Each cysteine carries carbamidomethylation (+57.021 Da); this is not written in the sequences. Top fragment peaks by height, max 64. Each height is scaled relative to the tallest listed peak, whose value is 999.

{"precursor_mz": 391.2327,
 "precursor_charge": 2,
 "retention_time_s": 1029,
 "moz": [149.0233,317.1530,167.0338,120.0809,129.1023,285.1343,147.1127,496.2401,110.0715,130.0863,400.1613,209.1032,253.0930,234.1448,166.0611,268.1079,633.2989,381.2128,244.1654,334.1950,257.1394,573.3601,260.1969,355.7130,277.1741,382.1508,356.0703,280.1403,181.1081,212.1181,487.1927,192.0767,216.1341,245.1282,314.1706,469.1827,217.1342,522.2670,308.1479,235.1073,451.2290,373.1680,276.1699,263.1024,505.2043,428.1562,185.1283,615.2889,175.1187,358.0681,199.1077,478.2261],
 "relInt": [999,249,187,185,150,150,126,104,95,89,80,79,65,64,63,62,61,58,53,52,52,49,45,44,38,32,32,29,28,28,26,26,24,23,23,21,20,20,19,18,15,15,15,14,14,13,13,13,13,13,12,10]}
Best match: AHALELK
Match probability: 99%
Modified residues: none; Formula: C35H60N10O10; Precursor mass error: +1.9 ppm; Backbone bonds with an ion: 5 of 6; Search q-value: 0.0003; Protein match: Mitochondrial protein (A0A0F7SNQ7); Species: Phaffia rhodozyma; Measured neutral mass: 780.451 Da; Residues whose order the peaks leave open: L4-E5
What each peak is: 110.0715 imm. H | 129.1023 y1-H2O | 130.0863 y1-NH3 | 147.1127 y1 | 181.1081 a2 | 209.1032 b2 | 260.1969 y2 | 280.1403 b3 | 355.7130 y6²⁺ | 522.2670 b5 | 573.3601 y5

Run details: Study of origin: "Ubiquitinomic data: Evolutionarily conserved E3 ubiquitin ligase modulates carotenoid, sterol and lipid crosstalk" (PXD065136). The sample was prepared from Phaffia rhodozyma. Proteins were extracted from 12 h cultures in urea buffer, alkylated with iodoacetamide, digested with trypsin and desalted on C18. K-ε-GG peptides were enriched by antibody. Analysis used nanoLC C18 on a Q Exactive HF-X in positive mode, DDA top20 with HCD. Sample details: strain: CBS 6938; material: cells; time: 12 h culture; extract: K-ε-GG ubiquitin remnant peptide enrichment. Digestion protease: trypsin. Tandem mass spectra were obtained on Q Exactive HF-X by means of HCD fragmentation.